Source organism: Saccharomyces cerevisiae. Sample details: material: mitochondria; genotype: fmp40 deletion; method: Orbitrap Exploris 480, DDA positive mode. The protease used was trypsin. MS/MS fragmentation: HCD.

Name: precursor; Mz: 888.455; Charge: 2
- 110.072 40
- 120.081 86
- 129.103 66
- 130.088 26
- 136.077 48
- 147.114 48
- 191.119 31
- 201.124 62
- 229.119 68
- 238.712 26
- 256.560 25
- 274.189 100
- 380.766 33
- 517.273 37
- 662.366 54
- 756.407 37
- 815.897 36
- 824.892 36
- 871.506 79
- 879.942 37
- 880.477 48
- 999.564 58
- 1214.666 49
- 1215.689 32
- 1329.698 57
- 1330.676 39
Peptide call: EVAFDSQQQLIQDVR (prob. 0.99)
PTMs: none
Elemental formula: C76H122N22O27
Monoisotopic mass: 1774.8850 Da
Explained intensity: 50%
Cleavages seen: 7 of 14
Observed mass: 1774.895 Da
Fragment annotation:
m/z 274.189: y2
m/z 120.081: Imm-F
m/z 871.506: y7
m/z 229.119: b2
m/z 201.124: a2
m/z 999.564: y8
m/z 1329.698: y11
m/z 1214.666: y10
m/z 517.273: y4
m/z 879.942: precursor-NH3^2